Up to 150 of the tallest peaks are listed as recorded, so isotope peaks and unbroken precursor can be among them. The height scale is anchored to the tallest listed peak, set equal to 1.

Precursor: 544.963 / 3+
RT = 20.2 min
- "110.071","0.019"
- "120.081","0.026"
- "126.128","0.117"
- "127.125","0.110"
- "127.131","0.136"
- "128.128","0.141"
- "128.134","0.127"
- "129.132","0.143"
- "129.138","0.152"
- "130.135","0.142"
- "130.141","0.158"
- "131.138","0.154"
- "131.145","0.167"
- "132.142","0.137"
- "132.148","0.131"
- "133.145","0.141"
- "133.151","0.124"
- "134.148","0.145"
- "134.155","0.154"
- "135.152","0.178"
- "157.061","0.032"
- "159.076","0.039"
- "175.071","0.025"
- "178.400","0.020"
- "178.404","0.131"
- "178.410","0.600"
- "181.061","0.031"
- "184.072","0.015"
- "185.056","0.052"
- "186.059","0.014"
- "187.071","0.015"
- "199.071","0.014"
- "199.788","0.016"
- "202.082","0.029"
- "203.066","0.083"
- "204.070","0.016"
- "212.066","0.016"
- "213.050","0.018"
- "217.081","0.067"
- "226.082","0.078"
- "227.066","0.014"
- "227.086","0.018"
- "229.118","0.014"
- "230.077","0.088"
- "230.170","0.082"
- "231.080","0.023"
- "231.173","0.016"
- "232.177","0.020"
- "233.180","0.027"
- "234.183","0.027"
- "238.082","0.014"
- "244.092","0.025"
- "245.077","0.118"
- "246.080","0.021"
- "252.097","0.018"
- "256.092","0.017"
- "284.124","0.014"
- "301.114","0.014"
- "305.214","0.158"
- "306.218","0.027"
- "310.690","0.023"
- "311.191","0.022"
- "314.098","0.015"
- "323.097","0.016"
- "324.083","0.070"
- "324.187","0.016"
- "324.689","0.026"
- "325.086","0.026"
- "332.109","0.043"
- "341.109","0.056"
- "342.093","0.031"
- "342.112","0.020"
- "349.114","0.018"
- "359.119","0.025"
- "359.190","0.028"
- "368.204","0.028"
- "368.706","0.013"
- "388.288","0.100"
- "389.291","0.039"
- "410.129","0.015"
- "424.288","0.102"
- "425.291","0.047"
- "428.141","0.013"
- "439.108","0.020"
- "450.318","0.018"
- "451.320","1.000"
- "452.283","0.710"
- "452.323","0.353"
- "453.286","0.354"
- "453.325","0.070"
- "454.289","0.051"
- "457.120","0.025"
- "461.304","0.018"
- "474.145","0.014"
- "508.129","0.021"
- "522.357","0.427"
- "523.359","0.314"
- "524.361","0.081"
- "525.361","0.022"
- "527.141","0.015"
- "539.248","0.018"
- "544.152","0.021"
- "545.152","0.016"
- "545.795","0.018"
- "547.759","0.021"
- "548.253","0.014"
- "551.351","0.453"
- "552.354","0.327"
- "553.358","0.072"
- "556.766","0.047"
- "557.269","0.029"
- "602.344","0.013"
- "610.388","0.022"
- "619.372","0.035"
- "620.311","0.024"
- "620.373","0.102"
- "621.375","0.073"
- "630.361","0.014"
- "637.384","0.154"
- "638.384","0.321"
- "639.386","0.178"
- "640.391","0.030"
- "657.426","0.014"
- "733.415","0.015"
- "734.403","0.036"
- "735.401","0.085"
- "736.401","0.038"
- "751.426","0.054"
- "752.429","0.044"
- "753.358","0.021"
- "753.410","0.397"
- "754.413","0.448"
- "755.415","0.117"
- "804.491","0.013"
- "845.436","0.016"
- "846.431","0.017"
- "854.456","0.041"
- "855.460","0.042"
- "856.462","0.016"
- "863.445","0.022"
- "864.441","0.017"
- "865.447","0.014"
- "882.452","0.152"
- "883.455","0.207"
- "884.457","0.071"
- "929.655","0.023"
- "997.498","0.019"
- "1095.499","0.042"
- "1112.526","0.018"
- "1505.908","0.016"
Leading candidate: [TMTpro]-FVSDENDAK[TMTpro], firm, 99%
Modified residues: a TMTpro tag on the N-terminus and a TMTpro tag on K9
Formula: C59[13C]14H115N13[15N]4O24
Theoretical neutral mass: 1631.8652 Da
Bonds covered: 8 of 8
Peptide ends: one end was not made by the enzyme
Order not fixed by the main ion series: none
Interpreted peaks: 120.081 = imm(F), 126.128 = tag reporter, 127.125 = tag reporter, 127.131 = tag reporter, 128.128 = tag reporter, 128.134 = tag reporter, 129.132 = tag reporter, 129.138 = tag reporter, 130.135 = tag reporter, 130.141 = tag reporter, 131.138 = tag reporter, 131.145 = tag reporter, 132.142 = tag reporter, 132.148 = tag reporter, 133.145 = tag reporter, 133.151 = tag reporter, 134.148 = tag reporter, 134.155 = tag reporter, 135.152 = tag reporter, 159.076 = internal-DA-28, 175.071 = internal-SD-28, 185.056 = internal-SD-18, 186.059 = internal-SD-18 iso1, 187.071 = internal-DA, 202.082 = internal-ND-28, 203.066 = internal-SD, 204.070 = internal-SD iso1, 217.081 = internal-DE-28, 226.082 = internal-EN-18, 227.066 = internal-DE-18, 227.086 = internal-EN-18 iso1, 230.077 = internal-ND, 231.080 = internal-ND iso1, 244.092 = internal-EN, 245.077 = internal-DE, 246.080 = internal-DE iso1, 301.114 = internal-NDA, 305.214 = cleaved tag, 306.218 = cleaved tag iso1, 314.098 = internal-SDE-18, 332.109 = internal-SDE, 341.109 = internal-DEN-18, 342.112 = internal-DEN-18 iso1, 359.119 = internal-DEN, 424.288 = a1, 425.291 = a1 iso1, 451.320 = y1, 452.283 = b1, 452.323 = y1 iso1, 453.286 = b1 iso1, 453.325 = y1 iso2, 454.289 = b1 iso2, 474.145 = internal-DEND, 522.357 = y2, 551.351 = b2, 552.354 = b2 iso1, 553.358 = b2 iso2, 610.388 = a3, 619.372 = y3-18, 620.373 = b3-18, 621.375 = b3-18 iso1, 637.384 = y3, 638.384 = b3, 639.386 = b3 iso1, 640.391 = b3 iso2, 733.415 = y4-18, 734.403 = y4-17, 735.401 = b4-18, 736.401 = b4-18 iso1, 751.426 = y4, 752.429 = y4 iso1, 753.410 = b4, 854.456 = a5, 855.460 = a5 iso1, 856.462 = a5 iso2, 863.445 = y5-17, 864.441 = y5-17 iso1, 865.447 = y5-17 iso2, 882.452 = b5

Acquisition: Origin (species): Homo sapiens. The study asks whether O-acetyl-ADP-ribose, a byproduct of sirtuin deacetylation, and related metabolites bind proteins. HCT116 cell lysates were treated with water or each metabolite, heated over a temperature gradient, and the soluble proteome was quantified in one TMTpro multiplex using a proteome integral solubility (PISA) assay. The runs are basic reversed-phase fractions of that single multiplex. HCT116 NP-40 lysates treated 30 min with 1 mM metabolite or water, heated 48-58 °C, soluble fraction pooled, SP3 trypsin/LysC digestion, TMTpro labelling, basic RP fractionation (12 fractions), nanoLC-MS/MS on Orbitrap Fusion Lumos, HCD MS2. The sample: strain: HCT116; material: cell lysate; extract: soluble fraction after 48-58 °C heat gradient; multiplexed treatments: water control, O-acetyl-ADP-ribose, ADP-ribose, nicotinamide, NAD, AMP (1 mM each). The protease here was trypsin. MS2 spectra: HCD, acquired on Orbitrap Fusion Lumos.